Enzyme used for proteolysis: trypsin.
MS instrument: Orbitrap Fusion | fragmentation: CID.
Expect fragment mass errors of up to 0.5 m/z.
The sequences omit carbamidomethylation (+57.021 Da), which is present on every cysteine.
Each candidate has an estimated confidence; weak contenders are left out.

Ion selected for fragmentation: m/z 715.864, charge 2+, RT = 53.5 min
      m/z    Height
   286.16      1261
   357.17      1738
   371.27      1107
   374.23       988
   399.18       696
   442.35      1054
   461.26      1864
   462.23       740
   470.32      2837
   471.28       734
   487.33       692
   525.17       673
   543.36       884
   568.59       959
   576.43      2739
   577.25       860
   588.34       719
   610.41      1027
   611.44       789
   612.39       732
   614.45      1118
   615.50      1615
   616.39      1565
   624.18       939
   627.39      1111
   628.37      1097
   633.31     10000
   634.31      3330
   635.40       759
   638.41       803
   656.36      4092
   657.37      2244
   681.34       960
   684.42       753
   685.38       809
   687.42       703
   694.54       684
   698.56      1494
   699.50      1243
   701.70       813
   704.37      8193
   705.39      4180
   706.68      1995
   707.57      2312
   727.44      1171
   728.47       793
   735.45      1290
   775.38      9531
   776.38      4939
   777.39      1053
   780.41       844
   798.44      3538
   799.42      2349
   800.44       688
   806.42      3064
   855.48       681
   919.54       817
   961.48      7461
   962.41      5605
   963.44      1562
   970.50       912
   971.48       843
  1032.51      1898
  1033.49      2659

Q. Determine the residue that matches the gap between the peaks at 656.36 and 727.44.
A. Measured gap 71.08 versus residue mass 71.04: a match to alanine (A).

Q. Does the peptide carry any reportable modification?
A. No, there is none to report.

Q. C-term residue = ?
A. Arginine, written R.

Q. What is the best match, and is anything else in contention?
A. IGDLAWAAGDSQAR [0.99]

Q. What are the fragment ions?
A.
  286.16 b(3)
  357.17 y(3)-NH3
  371.27 a(4)
  374.23 y(3)
  399.18 b(4)
  442.35 a(5)
  461.26 y(4)
  462.23 y(4) isotope
  470.32 b(5)
  471.28 b(5) isotope
  576.43 y(5)
  577.25 y(5) isotope
  633.31 y(6)
  634.31 y(6) isotope
  638.41 b(6)-H2O
  656.36 b(6)
  657.37 b(6) isotope
  687.42 y(7)-NH3
  704.37 y(7)
  705.39 y(7) isotope
  727.44 b(7)
  775.38 y(8)
  776.38 y(8) isotope
  780.41 b(8)-H2O
  798.44 b(8)
  799.42 b(8) isotope
  855.48 b(9)
  961.48 y(9)
  962.41 y(9) isotope
  970.50 b(10)
  1032.51 y(10)

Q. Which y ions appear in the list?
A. y3, y4, y5, y6, y7, y8, y9 and y10.

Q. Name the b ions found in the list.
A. b3, b4, b5, b6, b7, b8, b9 and b10.